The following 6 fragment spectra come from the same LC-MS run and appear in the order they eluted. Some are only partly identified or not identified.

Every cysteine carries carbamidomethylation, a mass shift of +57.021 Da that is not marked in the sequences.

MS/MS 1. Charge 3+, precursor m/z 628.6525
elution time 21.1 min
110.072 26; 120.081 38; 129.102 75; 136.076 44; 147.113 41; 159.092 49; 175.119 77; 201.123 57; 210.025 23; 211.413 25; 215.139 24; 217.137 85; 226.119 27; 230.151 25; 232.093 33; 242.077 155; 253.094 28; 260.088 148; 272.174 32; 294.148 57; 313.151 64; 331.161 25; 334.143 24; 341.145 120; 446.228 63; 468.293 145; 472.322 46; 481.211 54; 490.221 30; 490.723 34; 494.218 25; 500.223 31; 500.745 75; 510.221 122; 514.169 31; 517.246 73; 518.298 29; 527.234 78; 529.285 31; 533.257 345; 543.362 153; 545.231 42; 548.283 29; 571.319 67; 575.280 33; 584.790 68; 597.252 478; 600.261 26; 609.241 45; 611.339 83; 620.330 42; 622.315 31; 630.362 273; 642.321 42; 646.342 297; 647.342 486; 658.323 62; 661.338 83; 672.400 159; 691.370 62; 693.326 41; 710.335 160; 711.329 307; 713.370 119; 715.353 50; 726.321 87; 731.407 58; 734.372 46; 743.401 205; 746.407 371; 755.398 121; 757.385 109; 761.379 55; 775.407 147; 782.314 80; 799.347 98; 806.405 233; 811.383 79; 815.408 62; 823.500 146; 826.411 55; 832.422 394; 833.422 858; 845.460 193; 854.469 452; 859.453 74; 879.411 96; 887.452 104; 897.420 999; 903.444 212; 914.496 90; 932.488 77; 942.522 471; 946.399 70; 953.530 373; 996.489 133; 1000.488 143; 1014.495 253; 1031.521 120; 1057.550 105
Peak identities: 175.119 [y1], 472.322 [y4], 543.362 [y5], 672.400 [y6], 914.496 [y8], 815.408 [y16++], 253.094 [b2], 514.169 [b4], 726.321 [b6], 806.405 [y16-H2O++], 609.241 [b5-H2O], 597.252 [b12-NH3++], 622.315 [prec-NH3+++], 110.072 [imm(H)]
Top hit: DHCTLVGGGANQEAILAR with an M+2 precursor
Chance of being right: 55%
Could also be: none in contention

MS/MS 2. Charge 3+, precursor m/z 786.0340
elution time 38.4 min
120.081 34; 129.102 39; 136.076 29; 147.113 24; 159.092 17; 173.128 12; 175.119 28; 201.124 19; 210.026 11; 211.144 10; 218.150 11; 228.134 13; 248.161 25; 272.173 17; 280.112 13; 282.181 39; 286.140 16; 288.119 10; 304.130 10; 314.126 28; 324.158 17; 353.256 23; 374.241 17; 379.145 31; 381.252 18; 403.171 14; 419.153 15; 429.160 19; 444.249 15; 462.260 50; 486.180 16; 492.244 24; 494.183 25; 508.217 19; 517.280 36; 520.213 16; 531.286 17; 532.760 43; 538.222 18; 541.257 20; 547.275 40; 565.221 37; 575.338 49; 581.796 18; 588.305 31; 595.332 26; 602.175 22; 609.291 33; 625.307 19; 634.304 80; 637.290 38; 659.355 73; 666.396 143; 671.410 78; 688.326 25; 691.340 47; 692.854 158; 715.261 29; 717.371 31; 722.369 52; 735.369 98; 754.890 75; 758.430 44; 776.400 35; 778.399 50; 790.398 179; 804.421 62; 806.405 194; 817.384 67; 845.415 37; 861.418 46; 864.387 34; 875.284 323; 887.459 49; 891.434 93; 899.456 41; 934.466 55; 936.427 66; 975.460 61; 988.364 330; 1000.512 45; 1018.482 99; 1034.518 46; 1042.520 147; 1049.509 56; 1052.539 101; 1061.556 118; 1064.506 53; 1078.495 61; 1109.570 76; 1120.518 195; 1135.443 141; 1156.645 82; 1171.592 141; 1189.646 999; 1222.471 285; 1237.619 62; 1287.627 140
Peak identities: 147.113 [y1], 248.161 [y2], 462.260 [y4], 575.338 [y5], 722.369 [y6], 1064.506 [y9], 532.760 [y9++], 588.305 [b4], 735.369 [b5], 806.405 [b6], 1018.482 [b8], 129.102 [y1-H2O], 444.249 [y4-H2O], 1000.512 [y9-CH4SO], 286.140 [b4-NH3++], 637.290 [b11-H2O++], 120.081 [imm(F)], 159.092 [imm(W)]
Top hit: KIWCFAPDTN(deam)GPNMM(ox)IDVTK with an M+1 precursor
Chance of being right: 85%
Could also be: none in contention

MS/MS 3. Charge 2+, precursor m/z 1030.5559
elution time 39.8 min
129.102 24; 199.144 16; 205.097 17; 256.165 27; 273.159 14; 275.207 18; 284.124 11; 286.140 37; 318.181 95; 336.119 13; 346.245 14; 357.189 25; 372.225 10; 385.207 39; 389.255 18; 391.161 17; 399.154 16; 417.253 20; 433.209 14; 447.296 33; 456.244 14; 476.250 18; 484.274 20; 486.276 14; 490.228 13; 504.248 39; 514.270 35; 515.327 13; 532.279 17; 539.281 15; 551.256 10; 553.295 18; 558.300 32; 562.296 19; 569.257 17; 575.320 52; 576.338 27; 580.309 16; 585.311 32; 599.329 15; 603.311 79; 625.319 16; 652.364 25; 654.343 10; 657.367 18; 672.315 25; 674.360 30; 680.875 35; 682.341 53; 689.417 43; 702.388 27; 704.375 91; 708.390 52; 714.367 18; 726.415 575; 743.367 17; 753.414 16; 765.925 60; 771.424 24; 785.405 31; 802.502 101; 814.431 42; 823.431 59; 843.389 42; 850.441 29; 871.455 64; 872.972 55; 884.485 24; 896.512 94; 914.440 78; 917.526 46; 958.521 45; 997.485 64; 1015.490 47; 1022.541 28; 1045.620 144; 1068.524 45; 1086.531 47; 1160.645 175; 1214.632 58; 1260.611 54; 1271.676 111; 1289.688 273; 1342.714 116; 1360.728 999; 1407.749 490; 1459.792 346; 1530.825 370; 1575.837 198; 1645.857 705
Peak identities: 726.415 [y7], 896.512 [y9], 1407.749 [y14], 704.375 [y14++], 1575.837 [y16], 199.144 [b2], 256.165 [b3], 484.274 [b5], 652.364 [b7], 129.102 [y1-H2O], 284.124 [int(DPA)], 286.140 [int(GID)], 385.207 [int(VGID)], 399.154 [int(PGDE)], 569.257 [int(PGDELG)], 580.309 [int(PNGPTI)]
Top hit: VVGIDPAPGDELGIPNGPTIK with an M+1 precursor
Chance of being right: 70%
Could also be: none in contention

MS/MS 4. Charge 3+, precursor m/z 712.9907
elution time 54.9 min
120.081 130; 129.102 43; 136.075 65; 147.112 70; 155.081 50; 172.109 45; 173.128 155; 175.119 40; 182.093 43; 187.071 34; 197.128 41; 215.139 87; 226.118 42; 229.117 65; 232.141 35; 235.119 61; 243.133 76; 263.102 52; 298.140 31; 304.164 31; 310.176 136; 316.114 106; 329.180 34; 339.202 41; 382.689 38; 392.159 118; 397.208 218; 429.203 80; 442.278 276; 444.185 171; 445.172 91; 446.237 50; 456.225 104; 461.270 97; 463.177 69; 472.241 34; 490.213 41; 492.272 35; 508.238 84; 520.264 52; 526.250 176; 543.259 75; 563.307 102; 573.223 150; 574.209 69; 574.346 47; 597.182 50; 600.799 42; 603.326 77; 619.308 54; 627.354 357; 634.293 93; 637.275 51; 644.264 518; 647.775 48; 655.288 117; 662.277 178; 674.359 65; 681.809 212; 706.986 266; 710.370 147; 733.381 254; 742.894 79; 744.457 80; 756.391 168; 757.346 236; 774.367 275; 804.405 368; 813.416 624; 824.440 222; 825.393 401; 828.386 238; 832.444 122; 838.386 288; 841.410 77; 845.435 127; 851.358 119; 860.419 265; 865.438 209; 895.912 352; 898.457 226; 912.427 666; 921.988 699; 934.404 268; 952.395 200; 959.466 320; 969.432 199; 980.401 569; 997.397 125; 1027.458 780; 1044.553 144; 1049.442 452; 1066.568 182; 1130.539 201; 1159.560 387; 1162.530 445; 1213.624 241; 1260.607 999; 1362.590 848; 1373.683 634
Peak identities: 147.112 [y1], 310.176 [y2], 397.208 [y3], 526.250 [y4], 655.288 [y5], 825.393 [y7], 912.427 [y8], 1049.442 [y9], 1162.530 [y10], 1362.590 [y12], 681.809 [y12++], 838.386 [y15++], 895.912 [y16++], 969.432 [y17++], 662.277 [b6], 129.102 [y1-H2O], 508.238 [y4-H2O], 637.275 [y5-H2O], 182.093 [b2-H2O], 444.185 [b4-H2O], 445.172 [b4-NH3], 573.223 [b5-H2O], 574.209 [b5-NH3], 644.264 [b6-H2O], 757.346 [b7-H2O], 828.386 [b8-H2O], 172.109 [a2], 706.986 [prec-H2O+++], 316.114 [int(DEA)], 120.081 [imm(F)], 136.075 [imm(Y)]
Top hit: QAFDEAIAELDSLGEESYK, carrying a sodium ion in place of a proton (+21.982 Da) at an undetermined site
Chance of being right: 90%
Could also be: none in contention

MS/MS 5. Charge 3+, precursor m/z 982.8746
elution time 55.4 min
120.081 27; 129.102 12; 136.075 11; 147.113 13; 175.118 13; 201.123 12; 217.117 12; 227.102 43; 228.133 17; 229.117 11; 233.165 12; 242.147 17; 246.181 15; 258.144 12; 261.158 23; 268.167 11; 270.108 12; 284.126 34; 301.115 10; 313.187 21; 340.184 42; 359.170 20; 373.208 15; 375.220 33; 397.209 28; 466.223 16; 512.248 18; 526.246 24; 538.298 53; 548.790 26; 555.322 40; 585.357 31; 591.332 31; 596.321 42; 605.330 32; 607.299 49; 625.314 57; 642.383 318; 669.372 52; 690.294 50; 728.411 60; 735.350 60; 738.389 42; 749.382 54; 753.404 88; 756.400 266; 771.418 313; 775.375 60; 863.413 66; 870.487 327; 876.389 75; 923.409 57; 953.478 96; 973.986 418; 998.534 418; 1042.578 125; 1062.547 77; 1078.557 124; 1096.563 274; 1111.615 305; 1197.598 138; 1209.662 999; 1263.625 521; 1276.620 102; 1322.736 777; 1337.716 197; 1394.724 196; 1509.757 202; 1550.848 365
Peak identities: 147.113 [y1], 246.181 [y2], 375.220 [y3], 585.357 [y5], 642.383 [y6], 771.418 [y7], 870.487 [y8], 998.534 [y9], 1111.615 [y10], 1337.716 [y12], 669.372 [y12++], 1394.724 [y13], 1509.757 [y14], 756.400 [b7], 1096.563 [b11], 548.790 [b11++], 1209.662 [b12], 605.330 [b12++], 1322.736 [b13], 1550.848 [b15], 129.102 [y1-H2O], 313.187 [y6-NH3++], 753.404 [y7-H2O], 738.389 [b7-H2O], 1078.557 [b11-H2O], 596.321 [b12-H2O++], 201.123 [int(SI)], 227.102 [int(PE)], 228.133 [int(QV)], 229.117 [int(LD)], 242.147 [int(IQ)], 258.144 [int(GSI)], 270.108 [int(DGP)], 340.184 [int(PEI)], 120.081 [imm(F)]
Top hit: FGSITLHPGSVLILDGPEIQVEGPLEVK with an M+2 precursor
Chance of being right: 99%
Could also be: none in contention

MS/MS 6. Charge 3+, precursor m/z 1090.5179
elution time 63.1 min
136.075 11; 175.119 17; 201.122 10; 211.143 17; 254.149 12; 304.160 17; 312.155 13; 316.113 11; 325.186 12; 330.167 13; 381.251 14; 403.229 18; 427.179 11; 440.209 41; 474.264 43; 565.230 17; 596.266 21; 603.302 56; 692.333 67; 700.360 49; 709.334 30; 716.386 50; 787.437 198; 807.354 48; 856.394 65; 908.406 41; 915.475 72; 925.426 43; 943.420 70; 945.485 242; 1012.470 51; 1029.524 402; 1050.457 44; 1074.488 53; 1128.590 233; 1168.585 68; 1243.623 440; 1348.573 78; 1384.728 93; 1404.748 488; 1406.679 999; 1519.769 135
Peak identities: 175.119 [y1], 304.160 [y2], 403.229 [y3], 474.264 [y4], 603.302 [y5], 716.386 [y6], 787.437 [y7], 915.475 [y8], 1029.524 [y9], 1128.590 [y10], 1243.623 [y11], 1406.679 [y12], 1519.769 [y13], 316.113 [b3], 807.354 [b8], 201.122 [int(LS)], 211.143 [int(PL)], 312.155 [int(ELS-H2O)], 325.186 [int(PLN)], 330.167 [int(ELS)], 440.209 [int(PLND)], 136.075 [imm(Y)]
Top hit: ADELSSGFPLNDSSIESIYDVNQAIEAVER with an M+1 precursor
Chance of being right: 65%
Could also be: ADELSSGFPLN(deam)DSSIESIYDVNQAIEAVER - 30%
The 1 Da shift has two readings: isotope or deamidation.

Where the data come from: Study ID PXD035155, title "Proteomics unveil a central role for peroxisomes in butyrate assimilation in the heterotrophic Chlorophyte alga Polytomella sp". The biological source of the sample is Polytomella sp. SAG 198.80. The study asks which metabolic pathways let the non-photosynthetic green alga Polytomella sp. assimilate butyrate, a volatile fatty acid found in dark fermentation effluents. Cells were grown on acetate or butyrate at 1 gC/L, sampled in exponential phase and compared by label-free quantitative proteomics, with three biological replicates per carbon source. The sample: strain: SAG 198.80; material: cells; medium: HBP medium with butyrate (1 gC/L); time: exponential growth phase. The protein sample was treated with trypsin for digestion. The instrument in this experiment was Q Exactive HF.